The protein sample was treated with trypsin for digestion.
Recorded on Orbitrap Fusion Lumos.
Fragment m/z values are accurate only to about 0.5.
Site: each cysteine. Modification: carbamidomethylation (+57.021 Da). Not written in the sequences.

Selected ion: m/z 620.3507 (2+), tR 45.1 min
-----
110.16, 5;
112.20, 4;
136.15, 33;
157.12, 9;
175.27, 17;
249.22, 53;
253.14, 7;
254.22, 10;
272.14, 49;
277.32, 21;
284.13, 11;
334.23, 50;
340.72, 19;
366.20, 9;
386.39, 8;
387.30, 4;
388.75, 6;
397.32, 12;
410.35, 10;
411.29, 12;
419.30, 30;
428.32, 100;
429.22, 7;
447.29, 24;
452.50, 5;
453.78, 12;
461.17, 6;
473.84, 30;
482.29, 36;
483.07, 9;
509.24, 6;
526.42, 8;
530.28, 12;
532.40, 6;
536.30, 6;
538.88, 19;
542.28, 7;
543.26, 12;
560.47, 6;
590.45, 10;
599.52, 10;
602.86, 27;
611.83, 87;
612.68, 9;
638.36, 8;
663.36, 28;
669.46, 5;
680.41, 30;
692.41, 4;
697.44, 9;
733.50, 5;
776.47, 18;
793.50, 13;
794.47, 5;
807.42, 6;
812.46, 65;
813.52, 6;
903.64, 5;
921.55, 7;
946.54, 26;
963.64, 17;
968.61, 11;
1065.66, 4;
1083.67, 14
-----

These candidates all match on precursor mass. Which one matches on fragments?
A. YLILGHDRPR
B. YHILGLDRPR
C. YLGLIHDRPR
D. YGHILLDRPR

Option C, YLGLIHDRPR. The matched b and y ions number 15 for A, 9 for B, 20 for C and 9 for D.

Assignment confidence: 99%
Fragment matches: {"y1": 175.27, "y2": 272.14, "y3": 428.32, "y4": 543.26, "y5": 680.41, "y5²⁺": 340.72, "y6": 793.50, "y6²⁺": 397.32, "y7²⁺": 453.78, "y8": 963.64, "y8²⁺": 482.29, "y9²⁺": 538.88, "b2": 277.32, "b3": 334.23, "b4": 447.29, "b5": 560.47, "b6": 697.44, "b7": 812.46, "b8": 968.61, "b9": 1065.66, "y1-H2O": 157.12, "y2-H2O": 254.22, "y3-H2O": 410.35, "y3-NH3": 411.29, "y4-NH3": 526.42, "y5-NH3": 663.36, "y6-NH3": 776.47, "y8-NH3": 946.54, "b5-H2O": 542.28, "a2": 249.22, "a4": 419.30, "a5": 532.40, "a6": 669.46, "p-H2O²⁺": 611.83, "immonium H": 110.16, "b7 13C": 813.52}